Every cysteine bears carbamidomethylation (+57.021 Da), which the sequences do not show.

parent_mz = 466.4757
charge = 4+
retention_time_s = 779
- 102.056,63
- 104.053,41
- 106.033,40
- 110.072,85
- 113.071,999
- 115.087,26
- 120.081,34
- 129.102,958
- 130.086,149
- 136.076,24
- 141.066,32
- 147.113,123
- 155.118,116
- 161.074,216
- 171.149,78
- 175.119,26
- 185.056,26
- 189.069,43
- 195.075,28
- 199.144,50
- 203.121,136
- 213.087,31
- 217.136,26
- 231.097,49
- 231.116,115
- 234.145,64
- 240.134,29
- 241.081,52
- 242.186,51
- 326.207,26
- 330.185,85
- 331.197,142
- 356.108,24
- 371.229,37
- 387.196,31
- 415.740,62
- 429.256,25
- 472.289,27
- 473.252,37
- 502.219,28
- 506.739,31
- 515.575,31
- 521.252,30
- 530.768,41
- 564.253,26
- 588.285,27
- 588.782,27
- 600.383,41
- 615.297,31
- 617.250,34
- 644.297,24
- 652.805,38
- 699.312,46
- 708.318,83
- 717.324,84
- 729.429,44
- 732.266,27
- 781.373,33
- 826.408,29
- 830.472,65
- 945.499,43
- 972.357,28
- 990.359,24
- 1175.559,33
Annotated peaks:
- y1, 147.113
- y2, 234.145
- y3, 331.197
- y5, 600.383
- y6, 729.429
- y7, 830.472
- y7²⁺, 415.740
- y8, 945.499
- y8²⁺, 473.252
- y9²⁺, 530.768
- y10, 1175.559
- y10²⁺, 588.285
- y11²⁺, 652.805
- y12²⁺, 717.324
- y13²⁺, 781.373
- y13³⁺, 521.252
- b2, 189.069
- y1-H2O, 129.102
- y1-NH3, 130.086
- y11-NH3²⁺, 644.297
- y12-H2O²⁺, 708.318
- a2, 161.074
- internal-LKE, 371.229
- internal-TER, 387.196
- imm. E, 102.056
- imm. M, 104.053
- y10²⁺ M+1, 588.782
Match: GMLKEEDDDTERLPSK
Confidence: high, 99%
Modified residues: none
Chemical formula: C76H127N21O31S
Calculated monoisotopic mass: 1861.8728 Da
Mass error: +0.5 ppm
Intensity explained: 50%
From protein: Protein canopy homolog 4 (CNPY4, Q8N129)
Neutral mass: 1861.874 Da

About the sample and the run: Sample origin: Homo sapiens. Experimental condition: material: primary fibroblasts; treatment: interleukin 1-beta; extract: cytoplasmic fraction; method: Q Exactive, data-dependent, label-free. Fragmentation | HCD.